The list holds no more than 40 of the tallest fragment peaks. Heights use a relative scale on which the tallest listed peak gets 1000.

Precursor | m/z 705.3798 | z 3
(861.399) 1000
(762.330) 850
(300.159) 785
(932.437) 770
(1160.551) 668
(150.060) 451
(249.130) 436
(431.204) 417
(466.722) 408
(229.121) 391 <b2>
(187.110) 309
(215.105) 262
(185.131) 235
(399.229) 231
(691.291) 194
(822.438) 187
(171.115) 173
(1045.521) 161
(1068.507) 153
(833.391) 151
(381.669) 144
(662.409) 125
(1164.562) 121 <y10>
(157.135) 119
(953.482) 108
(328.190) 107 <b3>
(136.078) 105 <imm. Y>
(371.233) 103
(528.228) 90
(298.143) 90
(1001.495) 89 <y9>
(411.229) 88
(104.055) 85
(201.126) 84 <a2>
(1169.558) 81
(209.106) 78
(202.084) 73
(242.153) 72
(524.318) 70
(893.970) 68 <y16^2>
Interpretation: IDVPAELLVYGATC(cam)IHQSK
Probability correct: 60%
Observed mass: 2113.118 Da
Probably mixed in: AHGFDYAVALDVM/2 at m/z 704.84, with y1 150.060, b2 209.106, y2 249.130, b5 528.228, b6 691.291, b7 762.330, b8 861.399, b9 932.437, b10 1045.521, b11 1160.551

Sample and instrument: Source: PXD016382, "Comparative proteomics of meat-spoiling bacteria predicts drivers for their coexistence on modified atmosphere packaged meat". Sample details: material: bacterial cells; medium: meat simulation medium; time: exponential growth phase. Proteins were subjected to digestion with trypsin. Mass spectrometer Q Exactive HF-X, fragmentation HCD.